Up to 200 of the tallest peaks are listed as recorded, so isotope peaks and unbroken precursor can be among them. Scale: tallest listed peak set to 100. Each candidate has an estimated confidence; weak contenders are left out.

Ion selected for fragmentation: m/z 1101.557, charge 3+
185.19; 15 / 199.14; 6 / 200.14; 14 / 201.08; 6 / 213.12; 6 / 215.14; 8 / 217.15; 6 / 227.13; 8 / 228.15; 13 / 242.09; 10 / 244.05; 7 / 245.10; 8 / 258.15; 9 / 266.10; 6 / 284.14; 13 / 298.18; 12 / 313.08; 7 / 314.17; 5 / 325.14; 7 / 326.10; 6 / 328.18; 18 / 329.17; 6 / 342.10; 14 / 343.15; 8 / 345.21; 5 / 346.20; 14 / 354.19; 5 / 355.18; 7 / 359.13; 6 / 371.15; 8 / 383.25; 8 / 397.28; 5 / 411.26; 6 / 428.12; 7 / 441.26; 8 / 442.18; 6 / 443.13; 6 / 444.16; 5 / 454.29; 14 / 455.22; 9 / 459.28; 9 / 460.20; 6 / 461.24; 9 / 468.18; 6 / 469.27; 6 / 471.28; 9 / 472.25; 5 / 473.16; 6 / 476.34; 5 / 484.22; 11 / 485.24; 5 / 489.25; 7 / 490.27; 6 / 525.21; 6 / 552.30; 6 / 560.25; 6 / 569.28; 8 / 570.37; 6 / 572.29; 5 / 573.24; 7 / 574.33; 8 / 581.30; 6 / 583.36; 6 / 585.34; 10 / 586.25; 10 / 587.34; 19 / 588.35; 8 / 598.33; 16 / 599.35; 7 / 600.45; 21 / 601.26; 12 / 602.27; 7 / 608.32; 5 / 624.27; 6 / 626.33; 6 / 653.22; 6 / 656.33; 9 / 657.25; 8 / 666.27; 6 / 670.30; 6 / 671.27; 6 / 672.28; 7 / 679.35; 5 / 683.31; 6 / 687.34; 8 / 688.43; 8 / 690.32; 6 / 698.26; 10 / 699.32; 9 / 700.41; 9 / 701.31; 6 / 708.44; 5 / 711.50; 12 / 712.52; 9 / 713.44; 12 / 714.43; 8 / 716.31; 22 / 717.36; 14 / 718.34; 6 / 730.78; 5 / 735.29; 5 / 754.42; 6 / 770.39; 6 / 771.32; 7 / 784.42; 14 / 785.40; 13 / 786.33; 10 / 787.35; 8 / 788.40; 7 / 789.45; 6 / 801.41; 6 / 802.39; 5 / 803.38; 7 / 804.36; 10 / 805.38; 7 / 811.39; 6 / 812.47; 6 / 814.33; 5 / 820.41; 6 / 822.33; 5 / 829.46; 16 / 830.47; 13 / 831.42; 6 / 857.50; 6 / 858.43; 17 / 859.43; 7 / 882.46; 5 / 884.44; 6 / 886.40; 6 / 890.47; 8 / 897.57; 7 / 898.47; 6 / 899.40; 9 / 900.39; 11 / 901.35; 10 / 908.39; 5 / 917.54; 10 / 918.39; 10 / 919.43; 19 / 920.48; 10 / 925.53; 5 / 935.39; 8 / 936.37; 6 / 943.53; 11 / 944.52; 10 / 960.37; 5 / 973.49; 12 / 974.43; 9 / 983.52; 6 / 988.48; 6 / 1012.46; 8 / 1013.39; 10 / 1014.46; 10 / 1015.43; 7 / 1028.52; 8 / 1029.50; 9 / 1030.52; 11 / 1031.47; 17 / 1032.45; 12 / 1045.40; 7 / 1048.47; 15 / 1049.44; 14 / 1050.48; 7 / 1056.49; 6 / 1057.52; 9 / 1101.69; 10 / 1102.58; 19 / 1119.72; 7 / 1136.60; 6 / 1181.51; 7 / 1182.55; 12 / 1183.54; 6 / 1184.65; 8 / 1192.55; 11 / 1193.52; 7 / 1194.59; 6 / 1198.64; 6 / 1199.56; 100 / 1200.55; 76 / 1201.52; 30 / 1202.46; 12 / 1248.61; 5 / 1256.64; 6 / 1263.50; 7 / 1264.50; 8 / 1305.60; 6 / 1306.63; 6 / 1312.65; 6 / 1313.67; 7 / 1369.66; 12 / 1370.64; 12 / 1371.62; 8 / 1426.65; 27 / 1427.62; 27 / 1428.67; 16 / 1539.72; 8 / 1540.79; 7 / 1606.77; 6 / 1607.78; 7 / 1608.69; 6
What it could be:
* NLNEDTTFLPFTLQELGGLPEDFLNSLEK[+8.0142] (confidence 99%)
Modifications: a heavy SILAC label on K29
Calculated mass: 3301.6486 Da
Share of listed intensity explained: 31%
Neutral mass: 3301.649 Da
Residues the ladder does not order: N1-L2, D5-T6, T7-F8, P10-L13, Q14-E15, P20-E21, E28-K29
Peaks accounted for:
m/z 200.14: a2
m/z 228.15: b2
m/z 266.10: y2-H2O
m/z 284.14: y2
m/z 325.14: b3-NH3
m/z 342.10: b3
m/z 397.28: y3
m/z 471.28: b4
m/z 484.22: y4
m/z 581.30: y5-NH3
m/z 598.33: y5
m/z 599.35: y5+i
m/z 600.45: y10(2+)
m/z 687.34: b6
m/z 711.50: y6
m/z 771.32: b7-NH3
m/z 858.43: y7
m/z 859.43: y7+i
m/z 899.40: y16(2+)
m/z 918.39: b8-NH3
m/z 935.39: b8
m/z 936.37: b8+i
m/z 973.49: y8
m/z 1031.47: b9-NH3
m/z 1032.45: b9-NH3+i
m/z 1048.47: b9
m/z 1181.51: y10-H2O
m/z 1182.55: y10-NH3
m/z 1183.54: y10-NH3+i
m/z 1184.65: y21(2+)
m/z 1199.56: y10
m/z 1200.55: y10+i
m/z 1312.65: y11
m/z 1369.66: y12
m/z 1370.64: y12+i
m/z 1426.65: y13
m/z 1427.62: y13+i
m/z 1539.72: y14
m/z 1540.79: y14+i

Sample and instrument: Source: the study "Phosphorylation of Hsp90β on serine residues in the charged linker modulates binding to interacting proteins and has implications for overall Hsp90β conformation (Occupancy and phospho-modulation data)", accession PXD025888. Sample from Homo sapiens. Data were collected on Orbitrap Fusion. Fragment masses are of low resolution, good to about 0.5 m/z.